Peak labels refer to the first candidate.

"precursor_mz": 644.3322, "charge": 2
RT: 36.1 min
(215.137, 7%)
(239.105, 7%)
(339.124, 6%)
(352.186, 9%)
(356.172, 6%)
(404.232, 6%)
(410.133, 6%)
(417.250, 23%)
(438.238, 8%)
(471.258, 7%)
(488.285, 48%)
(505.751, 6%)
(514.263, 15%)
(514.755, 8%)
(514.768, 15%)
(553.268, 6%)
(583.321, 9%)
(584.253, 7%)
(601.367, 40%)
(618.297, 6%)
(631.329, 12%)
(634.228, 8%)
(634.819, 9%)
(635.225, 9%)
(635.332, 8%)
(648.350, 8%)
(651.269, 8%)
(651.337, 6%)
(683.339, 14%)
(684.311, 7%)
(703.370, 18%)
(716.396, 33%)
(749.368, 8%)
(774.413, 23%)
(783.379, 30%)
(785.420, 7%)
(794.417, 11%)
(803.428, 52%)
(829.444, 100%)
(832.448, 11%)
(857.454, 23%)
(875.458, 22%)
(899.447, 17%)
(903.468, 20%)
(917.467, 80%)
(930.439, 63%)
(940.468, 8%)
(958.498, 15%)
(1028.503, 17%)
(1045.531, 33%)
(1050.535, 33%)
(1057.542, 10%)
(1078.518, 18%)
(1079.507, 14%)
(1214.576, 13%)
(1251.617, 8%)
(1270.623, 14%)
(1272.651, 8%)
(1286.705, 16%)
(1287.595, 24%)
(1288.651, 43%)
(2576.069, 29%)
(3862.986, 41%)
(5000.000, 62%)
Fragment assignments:
  215.137 a2
  417.250 y3
  471.258 y4-NH3
  488.285 y4
  514.263 y9-H2O^2+
  514.755 y9-NH3^2+
  514.768 y9-H2O^2+ iso1
  601.367 y5
  635.332 prec-H2O^2+
  716.396 y6
  785.420 y7-H2O
  803.428 y7
  917.467 y8
  1028.503 y9-NH3
  1045.531 y9
ID: EIQNSDLALER
Confidence in the match: 0.99
Modifications: none
Molecular formula: C53H90N16O21
Calculated monoisotopic mass: 1286.6466 Da
Mass error: +2.5 ppm
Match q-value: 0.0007
Observed mass: 1286.650 Da

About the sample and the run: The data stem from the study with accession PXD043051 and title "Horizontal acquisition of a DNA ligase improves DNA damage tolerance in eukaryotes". The origin of the sample is Adineta vaga. The peptides result from digestion with trypsin. The data come from timsTOF Pro.